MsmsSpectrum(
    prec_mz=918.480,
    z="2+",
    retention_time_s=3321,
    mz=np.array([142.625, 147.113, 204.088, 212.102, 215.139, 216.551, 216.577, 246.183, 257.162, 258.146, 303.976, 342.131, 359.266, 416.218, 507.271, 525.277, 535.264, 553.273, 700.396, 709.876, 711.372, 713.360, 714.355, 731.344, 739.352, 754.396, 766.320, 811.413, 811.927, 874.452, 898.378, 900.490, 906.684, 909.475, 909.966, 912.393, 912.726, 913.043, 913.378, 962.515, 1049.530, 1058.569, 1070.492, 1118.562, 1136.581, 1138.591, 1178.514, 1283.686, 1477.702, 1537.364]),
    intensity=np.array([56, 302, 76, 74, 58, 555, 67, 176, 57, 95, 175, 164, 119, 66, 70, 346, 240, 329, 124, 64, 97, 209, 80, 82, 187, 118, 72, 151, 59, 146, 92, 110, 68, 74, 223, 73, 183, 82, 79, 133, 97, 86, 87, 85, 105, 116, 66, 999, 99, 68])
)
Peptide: TINSHPQALSSPEDLVK
Confidence: near certain
Next best: none
Mods: none; Formula: C79H130N22O28; Intensity explained: 60%; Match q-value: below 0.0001; Organism: Bos taurus; Measured neutral mass: 1834.945 Da; Stretches of unproven order: T1-I2, P6-Q7, A8-L9, P12-D14
Fragment assignments: 147.113 (y1), 246.183 (y2), 359.266 (y3), 700.396 (y6), 874.452 (y8), 1058.569 (y10), 1283.686 (y12), 754.396 (y14²⁺), 811.413 (y15²⁺), 215.139 (b2), 416.218 (b4), 553.273 (b5), 962.515 (b9), 1049.530 (b10), 525.277 (b10²⁺), 1136.581 (b11), 1477.702 (b14), 739.352 (b14²⁺), 535.264 (b5-H2O), 1118.562 (b11-H2O), 909.475 (p-H2O²⁺), 909.966 (p-NH3²⁺), 342.131 (int. PED)

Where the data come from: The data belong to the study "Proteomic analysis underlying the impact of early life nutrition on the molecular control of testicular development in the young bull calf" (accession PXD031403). Sample organism: Bos taurus. Sample conditions: material: testes parenchyma. Peptides were generated by digestion with trypsin. Recorded with HCD fragmentation (instrument: Q Exactive).